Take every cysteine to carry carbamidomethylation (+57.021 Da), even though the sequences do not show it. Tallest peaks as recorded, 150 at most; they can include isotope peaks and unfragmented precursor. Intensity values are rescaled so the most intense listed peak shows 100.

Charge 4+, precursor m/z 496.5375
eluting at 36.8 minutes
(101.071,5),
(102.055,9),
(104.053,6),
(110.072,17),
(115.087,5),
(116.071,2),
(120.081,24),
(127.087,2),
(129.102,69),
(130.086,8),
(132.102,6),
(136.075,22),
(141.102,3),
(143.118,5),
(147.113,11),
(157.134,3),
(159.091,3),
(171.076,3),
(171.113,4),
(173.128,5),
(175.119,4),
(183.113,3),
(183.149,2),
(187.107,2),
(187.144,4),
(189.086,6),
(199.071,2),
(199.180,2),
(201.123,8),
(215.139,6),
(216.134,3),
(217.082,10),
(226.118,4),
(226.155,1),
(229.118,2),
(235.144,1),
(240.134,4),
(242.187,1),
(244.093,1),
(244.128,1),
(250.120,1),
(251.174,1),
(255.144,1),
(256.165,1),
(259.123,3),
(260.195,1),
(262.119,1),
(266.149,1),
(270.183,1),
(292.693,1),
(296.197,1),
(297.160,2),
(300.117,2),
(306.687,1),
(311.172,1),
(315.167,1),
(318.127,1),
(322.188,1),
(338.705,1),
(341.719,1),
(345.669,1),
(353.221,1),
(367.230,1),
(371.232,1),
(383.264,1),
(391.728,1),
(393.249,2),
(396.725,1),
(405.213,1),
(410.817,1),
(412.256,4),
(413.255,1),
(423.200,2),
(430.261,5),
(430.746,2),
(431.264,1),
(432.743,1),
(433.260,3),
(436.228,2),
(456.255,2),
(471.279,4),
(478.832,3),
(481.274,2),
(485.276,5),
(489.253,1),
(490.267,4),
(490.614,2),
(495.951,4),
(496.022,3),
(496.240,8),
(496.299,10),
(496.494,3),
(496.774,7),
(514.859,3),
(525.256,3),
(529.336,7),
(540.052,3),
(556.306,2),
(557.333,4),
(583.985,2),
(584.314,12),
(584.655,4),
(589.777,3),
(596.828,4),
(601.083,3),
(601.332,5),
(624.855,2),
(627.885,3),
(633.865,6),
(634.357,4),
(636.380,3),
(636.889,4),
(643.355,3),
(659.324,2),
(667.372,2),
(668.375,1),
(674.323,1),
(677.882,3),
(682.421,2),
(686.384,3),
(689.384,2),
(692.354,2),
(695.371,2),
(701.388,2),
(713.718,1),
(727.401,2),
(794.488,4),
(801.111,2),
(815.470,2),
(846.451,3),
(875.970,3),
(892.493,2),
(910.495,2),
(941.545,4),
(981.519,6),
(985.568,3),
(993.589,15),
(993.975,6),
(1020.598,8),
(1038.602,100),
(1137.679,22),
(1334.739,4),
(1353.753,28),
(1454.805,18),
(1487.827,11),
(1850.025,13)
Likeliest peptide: SKITVTSEVPFSKRYLK
Probability correct: 0.99
Mods: none; Intensity explained: 56%; Source protein: Large ribosomal subunit protein eL22 (Rpl22, P67984); Measured neutral mass: 1982.121 Da; Order not shown by the fragments: S1-K2, I3-T4, S12-Y15
What each peak is: 102.055 Imm-E, 120.081 Imm-F, 129.102 y1-H2O, 130.086 y1-NH3, 136.075 Imm-Y, 147.113 y1, 171.076 int. TS-H2O, 173.128 int. TV-CO, 183.113 int. TV-H2O, 187.144 int. IT-CO, 189.086 int. TS, 199.071 int. SE-H2O, 201.123 int. TV, 215.139 int. IT, 216.134 b2, 217.082 int. SE, 229.118 int. EV, 242.187 y2-H2O, 256.165 b5-H2O++, 260.195 y2, 300.117 int. TSE-H2O, 306.687 b6-H2O++, 318.127 int. TSE, 412.256 b4-H2O, 413.255 b4-H2O isotope, 430.261 b4, 431.264 b4 isotope, 471.279 y7++, 529.336 b5, 624.855 y10-H2O++, 633.865 y10++, 794.488 y6, 846.451 b8, 910.495 b16-NH3++, 941.545 y7, 1020.598 y8-H2O, 1038.602 y8, 1137.679 y9, 1353.753 y11, 1454.805 y12

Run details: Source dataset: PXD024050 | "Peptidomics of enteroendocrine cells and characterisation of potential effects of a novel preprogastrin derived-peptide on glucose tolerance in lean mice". Sample organism: Mus musculus. Proteolysis was carried out with trypsin. The instrument was Q Exactive.